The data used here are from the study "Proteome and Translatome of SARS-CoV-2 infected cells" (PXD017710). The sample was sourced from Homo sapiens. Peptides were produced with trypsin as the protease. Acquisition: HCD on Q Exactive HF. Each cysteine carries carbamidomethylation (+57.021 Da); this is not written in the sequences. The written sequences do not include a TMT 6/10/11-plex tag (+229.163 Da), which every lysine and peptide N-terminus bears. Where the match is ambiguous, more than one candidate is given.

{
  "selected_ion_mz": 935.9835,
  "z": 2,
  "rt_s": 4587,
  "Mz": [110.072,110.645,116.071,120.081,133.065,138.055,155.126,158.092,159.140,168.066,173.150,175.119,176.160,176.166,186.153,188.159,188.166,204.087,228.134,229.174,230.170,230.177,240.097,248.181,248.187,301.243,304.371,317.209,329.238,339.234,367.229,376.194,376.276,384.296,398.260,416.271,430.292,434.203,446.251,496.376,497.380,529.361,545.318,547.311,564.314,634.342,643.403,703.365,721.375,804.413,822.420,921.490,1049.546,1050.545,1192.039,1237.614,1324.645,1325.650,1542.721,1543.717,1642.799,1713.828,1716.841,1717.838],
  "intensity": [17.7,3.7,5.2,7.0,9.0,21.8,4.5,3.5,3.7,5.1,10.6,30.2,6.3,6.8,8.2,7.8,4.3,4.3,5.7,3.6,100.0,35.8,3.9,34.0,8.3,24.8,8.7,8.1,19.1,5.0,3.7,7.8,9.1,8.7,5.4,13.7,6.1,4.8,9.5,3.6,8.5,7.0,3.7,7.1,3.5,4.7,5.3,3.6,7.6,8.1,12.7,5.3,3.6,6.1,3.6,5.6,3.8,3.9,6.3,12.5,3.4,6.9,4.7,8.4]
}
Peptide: VSMSSTVQGSNIFER
Est. probability: 99%
Molecular formula: C76[13C]4H132N21[15N]O27S
Theoretical neutral mass: 1869.9458 Da
Precursor mass error: +3.6 ppm
Explained intensity: 45%
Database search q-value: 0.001
From protein: Syndecan-4 (SDC4, P31431)
Residues: 129-143
Species: Homo sapiens
Residues the ladder does not order: G9-N11, I12-E14
Peak annotations:
120.08,imm F
158.09,y1-NH3
175.12,y1
230.17,whole tag
301.24,a1
329.24,b1
398.26,b2-H2O
416.27,b2
434.20,y3-NH3
547.31,b3
564.31,y4
634.34,b4
703.37,b5-H2O
721.38,b5
804.41,b6-H2O
822.42,b6
921.49,b7
1049.55,b8
1237.61,y11
1324.65,y12
1325.65,y12 isotope
1542.72,y14